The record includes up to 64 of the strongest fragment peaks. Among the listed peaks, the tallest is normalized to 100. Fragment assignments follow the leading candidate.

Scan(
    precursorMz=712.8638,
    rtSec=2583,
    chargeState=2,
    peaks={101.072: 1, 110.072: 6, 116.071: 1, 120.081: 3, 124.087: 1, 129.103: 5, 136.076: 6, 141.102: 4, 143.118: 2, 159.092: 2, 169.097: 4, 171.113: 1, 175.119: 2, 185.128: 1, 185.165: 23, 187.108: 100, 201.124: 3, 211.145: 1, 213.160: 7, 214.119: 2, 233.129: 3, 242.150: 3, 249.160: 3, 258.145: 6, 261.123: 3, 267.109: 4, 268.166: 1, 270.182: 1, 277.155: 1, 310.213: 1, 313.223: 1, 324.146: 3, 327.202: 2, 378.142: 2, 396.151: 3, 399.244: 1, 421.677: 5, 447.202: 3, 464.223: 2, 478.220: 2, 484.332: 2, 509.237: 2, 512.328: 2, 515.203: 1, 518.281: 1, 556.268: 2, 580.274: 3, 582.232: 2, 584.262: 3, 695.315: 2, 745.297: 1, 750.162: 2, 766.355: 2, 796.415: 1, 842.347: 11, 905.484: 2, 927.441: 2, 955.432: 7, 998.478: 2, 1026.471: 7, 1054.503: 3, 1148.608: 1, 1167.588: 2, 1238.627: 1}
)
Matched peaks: 110.072 imm. H, 136.076 imm. Y, 159.092 imm. W, 169.097 y2-H2O, 185.128 int IA, 185.165 a2, 187.108 y2, 211.145 int LP, 213.160 b2, 233.129 int PY-CO, 258.145 y3, 261.123 int PY, 267.109 int HE, 310.213 b3, 324.146 int WH, 378.142 int HEE-H2O, 396.151 int HEE, 447.202 int PYW, 509.237 int HEEI, 582.232 int WHEE, 584.262 int PYWH, 796.415 b6, 842.347 int PYWHEE, 1054.503 b8, 1167.588 b9, 1238.627 b10
Top candidate: VLPYWHEEIAPA (firm)
Formula: C69H97N15O18 | Monoisotopic mass: 1423.7136 Da | Mass error: -0.4 ppm | Matched intensity: 71% | Measured neutral mass: 1423.713 Da | Peptide ends: one end was not made by the enzyme

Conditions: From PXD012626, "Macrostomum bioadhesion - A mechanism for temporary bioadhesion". Organism(s): Macrostomum lignano. Recorded for this sample: strain: DV1. The peptides come from proteins digested with trypsin. Instrument used: Q Exactive. Fragmentation used: HCD.